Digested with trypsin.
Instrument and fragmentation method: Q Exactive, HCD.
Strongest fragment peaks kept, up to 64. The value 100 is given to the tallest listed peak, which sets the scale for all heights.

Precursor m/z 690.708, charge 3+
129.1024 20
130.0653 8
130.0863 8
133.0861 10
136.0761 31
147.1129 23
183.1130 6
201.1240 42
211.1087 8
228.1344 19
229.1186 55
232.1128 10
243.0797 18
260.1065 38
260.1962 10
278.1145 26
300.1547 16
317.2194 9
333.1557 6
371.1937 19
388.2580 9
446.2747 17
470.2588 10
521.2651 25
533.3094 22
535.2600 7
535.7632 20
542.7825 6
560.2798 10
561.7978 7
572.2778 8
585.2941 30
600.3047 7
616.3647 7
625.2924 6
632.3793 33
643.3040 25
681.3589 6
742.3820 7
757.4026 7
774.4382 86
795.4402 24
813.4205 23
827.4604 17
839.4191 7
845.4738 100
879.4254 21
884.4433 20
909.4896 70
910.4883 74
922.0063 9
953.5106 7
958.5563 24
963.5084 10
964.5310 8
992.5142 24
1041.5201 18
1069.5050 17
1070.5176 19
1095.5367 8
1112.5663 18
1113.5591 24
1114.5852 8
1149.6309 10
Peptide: VEAAVKDVNDALAGTDIAAVK (99%)
Explained intensity: 41%
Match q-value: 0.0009
Neutral mass: 2069.102 Da
Fragment assignments:
129.1024 20 y1-H2O
130.0653 8 unassigned
130.0863 8 y1-NH3
133.0861 10 unassigned
136.0761 31 unassigned
147.1129 23 y1
183.1130 6 unassigned
201.1240 42 a2
211.1087 8 b2-H2O
228.1344 19 unassigned
229.1186 55 b2
232.1128 10 unassigned
243.0797 18 unassigned
260.1065 38 unassigned
260.1962 10 unassigned
278.1145 26 unassigned
300.1547 16 b3
317.2194 9 y3
333.1557 6 unassigned
371.1937 19 b4
388.2580 9 y4
446.2747 17 unassigned
470.2588 10 b5
521.2651 25 b10(2+)
533.3094 22 unassigned
535.2600 7 unassigned
535.7632 20 unassigned
542.7825 6 unassigned
560.2798 10 unassigned
561.7978 7 unassigned
572.2778 8 unassigned
585.2941 30 unassigned
600.3047 7 unassigned
616.3647 7 y6
625.2924 6 unassigned
632.3793 33 unassigned
643.3040 25 unassigned
681.3589 6 unassigned
742.3820 7 unassigned
757.4026 7 y8-NH3
774.4382 86 y8
795.4402 24 unassigned
813.4205 23 unassigned
827.4604 17 y9-H2O
839.4191 7 unassigned
845.4738 100 y9
879.4254 21 unassigned
884.4433 20 unassigned
909.4896 70 unassigned
910.4883 74 unassigned
922.0063 9 unassigned
953.5106 7 b20-H2O(2+)
958.5563 24 y10
963.5084 10 unassigned
964.5310 8 unassigned
992.5142 24 unassigned
1041.5201 18 b10
1069.5050 17 unassigned
1070.5176 19 unassigned
1095.5367 8 b11-NH3
1112.5663 18 b11
1113.5591 24 unassigned
1114.5852 8 unassigned
1149.6309 10 unassigned